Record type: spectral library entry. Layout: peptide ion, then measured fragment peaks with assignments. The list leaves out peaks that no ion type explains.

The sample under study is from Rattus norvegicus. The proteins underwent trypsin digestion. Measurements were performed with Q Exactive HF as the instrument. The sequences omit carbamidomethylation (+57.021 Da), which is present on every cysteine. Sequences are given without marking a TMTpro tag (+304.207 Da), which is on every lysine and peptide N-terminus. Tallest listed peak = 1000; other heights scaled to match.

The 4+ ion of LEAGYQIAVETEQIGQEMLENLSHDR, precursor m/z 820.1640
"136.076","695" imm. Y;
"175.119","67" y1;
"292.129","77" internal YQ;
"359.156","98" internal TEQ;
"418.298","66" b1;
"427.205","64" y3;
"514.236","123" y4;
"547.341","137" b2;
"618.378","199" b3;
"675.399","1000" b4;
"741.363","149" y6;
"771.378","60" y13++;
"810.468","140" a5;
"838.462","609" b5;
"870.405","169" y7;
"966.521","720" b6;
"983.490","159" y8;
"1079.605","194" b7;
"1114.531","205" y9;
"1150.642","91" b8;
"1243.573","213" y10;
"1371.632","95" y11;
"1411.627","96" y12-NH3;
"1428.653","784" y12;
"1541.737","182" y13;
"1652.771","60" y14-NH3;
"1669.797","101" y14;
"1798.841","70" y15;
"1899.886","101" y16;
"2010.910","59" y17-H2O;
"2028.927","86" y17;
"2127.997","88" y18;
"2199.035","97" y19
Chance of being right: 99%

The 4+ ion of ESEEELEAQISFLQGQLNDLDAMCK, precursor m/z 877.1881
"120.081","312" imm. F;
"243.134","91" internal EL;
"305.214","77" tag ion;
"434.257","98" b1;
"451.320","430" y1;
"611.351","715" y2;
"650.332","113" b3;
"742.391","320" y3;
"779.375","270" b4;
"813.429","202" y4;
"908.417","1000" b5;
"928.454","241" y5;
"1021.501","589" b6;
"1150.544","596" b7;
"1156.570","69" y7;
"1221.581","393" b8;
"1349.641","178" b9;
"1462.725","143" b10
Chance of being right: 99%

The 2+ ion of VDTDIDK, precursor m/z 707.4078
"305.214","363" tag ion;
"404.283","178" b1;
"451.320","623" y1;
"519.310","210" b2;
"566.347","139" y2;
"679.431","147" y3;
"735.384","356" b4;
"895.505","140" y5;
"963.495","267" b6;
"1413.799","1000" parent
Chance of being right: 98%

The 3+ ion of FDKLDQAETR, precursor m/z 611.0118
"120.081","107" imm. F;
"175.119","154" y1;
"276.167","406" y2;
"305.214","78" tag ion;
"567.310","112" b2;
"604.304","488" y5;
"999.610","82" b3;
"1227.722","263" b5;
"1264.718","140" y8;
"1355.782","153" b6;
"1426.817","86" b7;
"1555.861","170" b8;
"1831.019","1000" parent
Chance of being right: 99%

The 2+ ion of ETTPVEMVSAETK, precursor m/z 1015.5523
"305.214","66" tag ion;
"434.257","172" b1;
"451.320","126" y1;
"535.304","114" b2;
"552.367","142" y2;
"608.357","55" a3;
"618.341","56" b3-H2O;
"636.352","272" b3;
"681.410","96" y3;
"752.447","93" y4;
"804.478","33" a5;
"832.473","98" b5;
"839.479","231" y5;
"938.547","93" y6;
"961.516","178" b6;
"1069.588","103" y7;
"1092.556","162" b7;
"1191.625","147" b8;
"1198.629","86" y8;
"1278.657","60" b9;
"1331.684","40" b10-H2O;
"1349.695","34" b10;
"1376.742","36" y10-H2O;
"1394.752","248" y10;
"1478.736","73" b11;
"1495.800","39" y11;
"1596.845","59" y12;
"2030.096","1000" parent
Chance of being right: 99%

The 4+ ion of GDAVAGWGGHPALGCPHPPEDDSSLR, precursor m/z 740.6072
"110.071","417" imm. H;
"159.092","132" imm. W;
"175.119","59" y1;
"207.124","97" internal HP-CO;
"235.119","51" internal HP;
"462.267","126" y4;
"477.263","68" b2;
"499.233","59" y9-H2O++;
"548.300","146" b3;
"577.294","88" y5;
"647.368","190" b4;
"692.321","63" y6;
"718.406","140" b5;
"775.427","206" b6;
"821.364","54" y7;
"918.416","396" y8;
"961.506","57" b7;
"1015.469","1000" y9;
"1018.529","71" b8;
"1075.550","192" b9;
"1184.613","166" a10;
"1212.607","167" b10;
"1249.581","132" y11;
"1380.698","69" b12;
"1493.781","64" b13;
"1579.717","69" y14;
"1650.753","69" y15;
"1682.838","99" a15;
"1710.834","207" b15;
"1747.806","505" y16;
"1916.950","141" a17;
"1944.945","78" b17;
"1998.908","70" y19;
"2242.010","50" y21;
"2959.414","114" parent
Chance of being right: 99%